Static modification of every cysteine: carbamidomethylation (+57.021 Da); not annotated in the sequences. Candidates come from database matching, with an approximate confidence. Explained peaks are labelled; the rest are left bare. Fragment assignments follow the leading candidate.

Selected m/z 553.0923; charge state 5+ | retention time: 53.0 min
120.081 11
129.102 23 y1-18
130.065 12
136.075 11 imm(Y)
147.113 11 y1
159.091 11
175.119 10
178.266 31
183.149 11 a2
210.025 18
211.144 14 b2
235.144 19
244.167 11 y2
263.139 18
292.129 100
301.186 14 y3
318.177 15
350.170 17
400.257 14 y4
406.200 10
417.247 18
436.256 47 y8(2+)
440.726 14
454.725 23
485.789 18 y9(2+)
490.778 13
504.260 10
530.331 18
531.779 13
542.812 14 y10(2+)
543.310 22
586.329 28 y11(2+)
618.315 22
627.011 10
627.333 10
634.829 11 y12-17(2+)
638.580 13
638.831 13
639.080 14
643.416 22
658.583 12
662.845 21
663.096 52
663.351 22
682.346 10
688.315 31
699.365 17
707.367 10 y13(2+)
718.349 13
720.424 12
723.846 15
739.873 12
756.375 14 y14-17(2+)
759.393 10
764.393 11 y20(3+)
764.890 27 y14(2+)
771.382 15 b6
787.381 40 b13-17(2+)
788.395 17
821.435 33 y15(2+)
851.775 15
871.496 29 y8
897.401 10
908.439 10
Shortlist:
* IPPYHYIHVLDQNSNVSRVEVGPK [very strong, 98%]
Mods: none
Precursor mass error: -3.5 ppm
Bond coverage: 14 of 23
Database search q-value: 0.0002
Protein match: Major vault protein (Mvp, Q9EQK5)
Location: 10-33
Organism: Mus musculus
Precursor neutral mass: 2760.425 Da
Residues the ladder does not order: I1-P2, P3-Y4, H5-Y6, I7-V9, Q12-N13, S17-E20

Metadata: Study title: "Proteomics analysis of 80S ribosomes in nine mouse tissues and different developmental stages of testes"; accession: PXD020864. The sample material stems from Mus musculus. Recorded for this sample: material: liver; time: adult; extract: 80S ribosome (monosome) proteins. The peptides come from proteins digested with trypsin. Setup: Orbitrap Fusion Lumos, HCD.